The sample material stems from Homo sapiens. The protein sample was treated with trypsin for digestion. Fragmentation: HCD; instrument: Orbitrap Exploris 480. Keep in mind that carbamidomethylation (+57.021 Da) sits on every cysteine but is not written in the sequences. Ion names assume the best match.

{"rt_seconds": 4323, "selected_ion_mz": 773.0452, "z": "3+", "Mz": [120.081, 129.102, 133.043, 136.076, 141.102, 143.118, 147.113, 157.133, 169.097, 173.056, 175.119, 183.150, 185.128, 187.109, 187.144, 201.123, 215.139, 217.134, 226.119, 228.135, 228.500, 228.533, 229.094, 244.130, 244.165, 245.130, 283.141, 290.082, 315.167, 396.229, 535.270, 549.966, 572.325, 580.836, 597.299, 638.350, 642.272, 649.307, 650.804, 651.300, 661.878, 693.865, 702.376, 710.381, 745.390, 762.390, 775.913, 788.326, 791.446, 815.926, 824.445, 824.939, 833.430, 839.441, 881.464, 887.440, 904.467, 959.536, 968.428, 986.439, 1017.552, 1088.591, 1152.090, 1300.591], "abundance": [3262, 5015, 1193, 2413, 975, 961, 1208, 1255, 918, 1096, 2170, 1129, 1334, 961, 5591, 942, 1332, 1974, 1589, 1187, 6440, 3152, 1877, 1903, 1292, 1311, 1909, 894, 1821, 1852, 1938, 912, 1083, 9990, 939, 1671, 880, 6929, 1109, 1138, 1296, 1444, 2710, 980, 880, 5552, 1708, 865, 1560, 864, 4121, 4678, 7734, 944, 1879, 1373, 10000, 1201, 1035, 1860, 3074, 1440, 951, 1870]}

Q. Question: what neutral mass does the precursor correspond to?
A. 2316.114 Da, which is the difference m/z − 1.00728 multiplied by 3.

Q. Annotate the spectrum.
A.
175.119,y1+
535.270,y4+
649.307,y5+
762.390,y6+
833.430,y7+
904.467,y8+
1017.552,y9+
1088.591,y10+
244.130,b2+
315.167,b3+
597.299,b6+
710.381,b7+
839.441,b8+
1300.591,b12+
650.804,b12++
887.440,y8-NH3+
226.119,b2-H2O+
283.141,internal-PGQ
133.043,Imm-C(cam)
651.300,b12++ iso1

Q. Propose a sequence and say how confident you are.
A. DKAPGQLECETAIAALNSCLR, very high, 99%